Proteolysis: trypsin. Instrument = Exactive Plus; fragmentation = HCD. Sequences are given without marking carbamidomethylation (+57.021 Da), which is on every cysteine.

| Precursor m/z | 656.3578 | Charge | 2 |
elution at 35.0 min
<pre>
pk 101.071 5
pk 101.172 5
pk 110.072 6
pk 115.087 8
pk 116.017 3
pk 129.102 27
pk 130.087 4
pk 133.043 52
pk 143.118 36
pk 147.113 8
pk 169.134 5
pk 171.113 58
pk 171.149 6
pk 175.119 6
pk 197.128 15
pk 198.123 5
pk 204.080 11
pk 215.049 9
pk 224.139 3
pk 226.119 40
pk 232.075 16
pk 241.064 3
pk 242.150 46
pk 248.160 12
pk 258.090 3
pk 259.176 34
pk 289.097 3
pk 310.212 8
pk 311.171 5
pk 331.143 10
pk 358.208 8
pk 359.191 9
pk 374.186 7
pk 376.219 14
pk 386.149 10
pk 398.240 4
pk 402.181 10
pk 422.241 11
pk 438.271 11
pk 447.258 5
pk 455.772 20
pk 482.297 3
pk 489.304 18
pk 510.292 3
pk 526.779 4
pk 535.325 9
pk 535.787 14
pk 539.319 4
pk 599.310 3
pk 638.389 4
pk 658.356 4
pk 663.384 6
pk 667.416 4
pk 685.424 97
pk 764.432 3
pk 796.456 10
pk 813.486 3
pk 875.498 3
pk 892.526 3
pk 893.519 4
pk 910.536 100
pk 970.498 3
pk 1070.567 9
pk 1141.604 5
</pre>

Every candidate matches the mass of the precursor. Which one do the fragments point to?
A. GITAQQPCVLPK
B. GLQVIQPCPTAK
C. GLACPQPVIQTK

GLACPQPVIQTK (C). Matched b and y ions by option: 4 for A, 4 for B and 14 for C.

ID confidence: almost certain
Peak assignments: [(147.113, "y1"), (248.160, "y2"), (376.219, "y3"), (489.304, "y4"), (685.424, "y6"), (813.486, "y7"), (910.536, "y8"), (455.772, "y8^2+"), (1070.567, "y9"), (535.787, "y9^2+"), (1141.604, "y10"), (171.113, "b2"), (242.150, "b3"), (402.181, "b4"), (129.102, "y1-H2O"), (130.087, "y1-NH3"), (358.208, "y3-H2O"), (359.191, "y3-NH3"), (667.416, "y6-H2O"), (796.456, "y7-NH3"), (398.240, "y7-H2O^2+"), (892.526, "y8-H2O"), (447.258, "y8-NH3^2+"), (526.779, "y9-H2O^2+"), (224.139, "b3-H2O"), (143.118, "a2"), (374.186, "a4"), (169.134, "PV-CO internal"), (197.128, "PV internal"), (198.123, "PQ-CO internal"), (204.080, "AC-CO internal"), (226.119, "PQ internal"), (232.075, "AC internal"), (258.090, "CP internal"), (310.212, "PVI internal"), (386.149, "CPQ internal"), (422.241, "PQPV internal"), (438.271, "QPVI internal"), (535.325, "PQPVI internal"), (539.319, "PVIQT internal"), (663.384, "PQPVIQ internal"), (101.071, "immonium Q"), (133.043, "immonium C(cam)")]